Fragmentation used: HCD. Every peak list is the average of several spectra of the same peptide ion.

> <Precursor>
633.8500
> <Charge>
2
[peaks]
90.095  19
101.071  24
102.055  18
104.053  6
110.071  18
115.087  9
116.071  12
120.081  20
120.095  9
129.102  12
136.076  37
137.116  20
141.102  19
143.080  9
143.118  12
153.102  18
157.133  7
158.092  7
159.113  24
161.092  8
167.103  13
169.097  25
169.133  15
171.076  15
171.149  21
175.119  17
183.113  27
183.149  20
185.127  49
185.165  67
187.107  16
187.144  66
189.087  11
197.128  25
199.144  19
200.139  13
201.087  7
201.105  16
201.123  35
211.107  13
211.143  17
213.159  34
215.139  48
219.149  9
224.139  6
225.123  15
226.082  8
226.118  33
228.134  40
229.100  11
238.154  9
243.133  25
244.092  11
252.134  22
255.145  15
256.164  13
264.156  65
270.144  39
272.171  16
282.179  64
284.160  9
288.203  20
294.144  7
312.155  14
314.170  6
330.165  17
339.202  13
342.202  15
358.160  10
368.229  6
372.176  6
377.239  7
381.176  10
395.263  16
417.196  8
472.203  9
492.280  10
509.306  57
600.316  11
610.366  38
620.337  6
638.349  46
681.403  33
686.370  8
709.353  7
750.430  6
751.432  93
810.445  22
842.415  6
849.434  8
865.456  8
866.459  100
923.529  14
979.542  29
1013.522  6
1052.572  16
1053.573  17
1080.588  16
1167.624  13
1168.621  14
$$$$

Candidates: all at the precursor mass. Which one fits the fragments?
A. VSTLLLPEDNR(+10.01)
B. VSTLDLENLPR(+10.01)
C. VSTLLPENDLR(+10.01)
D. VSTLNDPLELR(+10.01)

VSTLDLENLPR(+10.01), labeled B. The number of matched b and y ions is 6 for A, 11 for B, 6 for C and 6 for D.

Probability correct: 0.99
Peak assignments: y1 = 185.127, y2 = 282.179, y3 = 395.263, y4 = 509.306, y5 = 638.349, y6 = 751.432, y7 = 866.459, y8 = 979.542, y9 = 1080.588, y10 = 1167.624, b2 = 187.107, y4-17 = 492.280, y5-18 = 620.337, y7-17 = 849.434, b2-18 = 169.097, b3-18 = 270.144, a2 = 159.113, internal TLD-18 = 312.155, internal TLD = 330.165, internal LDL = 342.202, internal DLE = 358.160, internal STLD = 417.196, internal DLEN = 472.203, Imm-E = 102.055, y10+i = 1168.621